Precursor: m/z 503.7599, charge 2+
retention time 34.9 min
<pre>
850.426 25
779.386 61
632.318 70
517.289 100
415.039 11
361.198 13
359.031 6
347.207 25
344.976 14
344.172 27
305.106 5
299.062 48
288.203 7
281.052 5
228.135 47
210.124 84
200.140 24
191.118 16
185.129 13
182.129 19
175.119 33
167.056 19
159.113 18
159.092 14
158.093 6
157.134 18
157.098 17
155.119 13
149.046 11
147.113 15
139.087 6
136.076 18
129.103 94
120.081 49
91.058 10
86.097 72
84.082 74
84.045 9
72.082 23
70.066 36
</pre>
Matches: {"(fo)-KAFDGVWR": 0.90}
Formula: C47H67N13O12
Monoisotopic mass: 1005.5032 Da
Explained intensity: 67%
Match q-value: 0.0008
From protein: Aldehyde dehydrogenase (SMACR_08869, A0A8S8ZEQ2)
Position in protein: 69-76
Species: Sordaria macrospora
Order not fixed by the main ion series: G5-V6
Fragment annotation: 175.12 -> y1, 361.20 -> y2, 517.29 -> y4, 632.32 -> y5, 779.39 -> y6, 850.43 -> y7, 157.10 -> b1, 228.14 -> b2, 158.09 -> y1-17, 344.17 -> y2-17, 210.12 -> b2-18, 129.10 -> a1, 200.14 -> a2, 347.21 -> a3, 72.08 -> immonium V, 84.08 -> immonium K-17, 120.08 -> immonium F, 159.09 -> immonium W

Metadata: The origin of the sample is Sordaria macrospora. Experimental condition: genotype: wild type; medium: SWG medium. Enzymatic digestion was performed using trypsin. Fragmentation was carried out by HCD, with Q Exactive HF as the instrument.